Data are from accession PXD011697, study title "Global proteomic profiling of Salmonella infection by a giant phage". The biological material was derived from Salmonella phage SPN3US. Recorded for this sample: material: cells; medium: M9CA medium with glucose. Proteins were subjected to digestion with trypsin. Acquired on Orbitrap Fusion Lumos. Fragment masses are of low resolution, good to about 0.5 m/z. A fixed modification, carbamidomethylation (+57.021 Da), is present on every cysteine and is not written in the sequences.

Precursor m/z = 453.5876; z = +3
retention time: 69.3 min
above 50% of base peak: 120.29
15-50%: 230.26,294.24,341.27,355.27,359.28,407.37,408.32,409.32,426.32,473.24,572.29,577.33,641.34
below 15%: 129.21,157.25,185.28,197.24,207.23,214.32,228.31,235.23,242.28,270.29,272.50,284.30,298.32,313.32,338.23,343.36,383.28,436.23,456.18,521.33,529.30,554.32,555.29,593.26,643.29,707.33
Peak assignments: y3 +SPR (359.28); y5 +SM[+15.9949] (593.26); y6 +N (707.33); b3 +QLL (355.27); b4 +A (426.32); y3-H2O (341.27); b3-NH3 (338.23); b4-H2O (408.32); b5-H2O (521.33)
Best hit: QLLAILNSM[+15.9949]SPR
Confidence: secure
PTMs: oxidation on M9
Calculated monoisotopic mass: 1357.7388 Da
Precursor mass error: +1.6 ppm
Intensity explained: 23%
Backbone bonds with an ion: 5 of 11
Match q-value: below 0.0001
Protein: Uncharacterized protein (SPN3US_0022, G5DEB5)
Residues: 415-426
Protein's organism: Salmonella phage
Measured neutral mass: 1357.741 Da
Order not fixed by the main ion series: Q1-L3, S8-M9, S10-R12